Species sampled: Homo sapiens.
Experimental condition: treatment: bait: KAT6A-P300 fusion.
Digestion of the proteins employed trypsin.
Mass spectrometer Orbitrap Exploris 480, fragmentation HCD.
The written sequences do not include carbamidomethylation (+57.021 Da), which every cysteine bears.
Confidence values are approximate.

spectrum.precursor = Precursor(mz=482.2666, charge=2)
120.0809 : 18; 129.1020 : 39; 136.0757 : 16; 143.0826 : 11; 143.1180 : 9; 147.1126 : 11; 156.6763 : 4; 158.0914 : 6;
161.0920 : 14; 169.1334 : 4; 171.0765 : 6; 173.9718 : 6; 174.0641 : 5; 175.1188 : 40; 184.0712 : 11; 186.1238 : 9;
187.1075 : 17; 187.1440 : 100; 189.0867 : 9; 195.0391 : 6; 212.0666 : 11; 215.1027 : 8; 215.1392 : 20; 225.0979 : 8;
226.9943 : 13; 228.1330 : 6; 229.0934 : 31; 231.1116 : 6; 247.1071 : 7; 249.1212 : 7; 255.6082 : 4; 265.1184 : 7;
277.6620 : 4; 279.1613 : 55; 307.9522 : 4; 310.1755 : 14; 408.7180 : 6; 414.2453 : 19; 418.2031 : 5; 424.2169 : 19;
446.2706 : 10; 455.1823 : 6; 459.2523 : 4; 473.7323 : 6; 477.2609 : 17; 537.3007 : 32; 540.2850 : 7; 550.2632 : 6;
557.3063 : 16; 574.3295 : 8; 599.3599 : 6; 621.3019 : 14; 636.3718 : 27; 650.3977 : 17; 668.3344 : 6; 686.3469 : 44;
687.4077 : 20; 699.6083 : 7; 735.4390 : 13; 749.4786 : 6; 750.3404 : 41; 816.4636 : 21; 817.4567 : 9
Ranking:
* NNVVINYK: near certain, 99%
PTMs: none
Calculated mass: 962.5185 Da
Explained intensity: 23%
Protein match: Pre-mRNA-processing-splicing factor 8 (PRPF8, Q6P2Q9)
Organism: Homo sapiens
Precursor neutral mass: 962.519 Da
Order taken from the database: none
Peak annotations: 129.1020 = y1-H2O; 537.3007 = y4; 229.0934 = b2; 636.3718 = y5; 424.2169 = y3; 136.0757 = immonium Y; 310.1755 = y2; 735.4390 = y6; 147.1126 = y1; 212.0666 = b2-NH3